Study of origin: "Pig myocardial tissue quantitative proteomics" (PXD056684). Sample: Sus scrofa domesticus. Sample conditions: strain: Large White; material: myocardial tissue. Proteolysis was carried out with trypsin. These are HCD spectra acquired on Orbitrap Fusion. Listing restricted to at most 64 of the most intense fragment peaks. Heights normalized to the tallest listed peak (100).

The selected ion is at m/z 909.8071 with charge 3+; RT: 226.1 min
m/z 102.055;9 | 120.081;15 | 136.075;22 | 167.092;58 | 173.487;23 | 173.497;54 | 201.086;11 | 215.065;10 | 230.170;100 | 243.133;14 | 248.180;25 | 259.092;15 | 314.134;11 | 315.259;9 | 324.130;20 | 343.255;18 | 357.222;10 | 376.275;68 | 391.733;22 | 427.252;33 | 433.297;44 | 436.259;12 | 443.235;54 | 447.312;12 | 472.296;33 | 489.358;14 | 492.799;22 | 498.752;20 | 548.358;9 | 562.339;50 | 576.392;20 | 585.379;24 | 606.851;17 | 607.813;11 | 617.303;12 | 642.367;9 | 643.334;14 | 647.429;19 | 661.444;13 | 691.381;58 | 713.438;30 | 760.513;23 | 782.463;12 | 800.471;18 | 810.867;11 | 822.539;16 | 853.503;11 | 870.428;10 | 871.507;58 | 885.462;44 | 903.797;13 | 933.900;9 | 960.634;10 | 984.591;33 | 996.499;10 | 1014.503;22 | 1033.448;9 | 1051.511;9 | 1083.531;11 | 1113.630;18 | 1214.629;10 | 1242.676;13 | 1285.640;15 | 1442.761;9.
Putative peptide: [+229.1629]-LELQSALEEAEASLEH[+57.0215]EEGK[+229.1629] (very likely)
Modifications: a TMT 6/10/11-plex tag on the N-terminus, carbamidomethylation on H16 and a TMT 6/10/11-plex tag on K20; Precursor mass error: -0.8 ppm; Intensity explained: 62%; Bond coverage: 17 of 19; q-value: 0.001; Precursor neutral mass: 2726.399 Da; Order not fixed by the main ion series: A10-E11, S13-L14
Peaks accounted for: 376.275 y1, 433.297 y2, 562.339 y3, 691.381 y4, 885.462 y5, 443.235 y5++, 1014.503 y6, 1214.629 y8, 607.813 y8++, 643.334 y9++, 343.255 b1, 472.296 b2, 585.379 b3, 713.438 b4, 800.471 b5, 871.507 b6, 984.591 b7, 1113.630 b8, 1242.676 b9, 1442.761 b11, 1083.531 b17++, 996.499 y6-H2O, 498.752 y6-H2O++, 782.463 b5-H2O, 853.503 b6-H2O, 315.259 a1, 903.797 p-H2O+++, 201.086 internal EA, 243.133 internal EL, 259.092 internal EE, 324.130 internal EH[+57.0215], 102.055 imm. E, 230.170 whole tag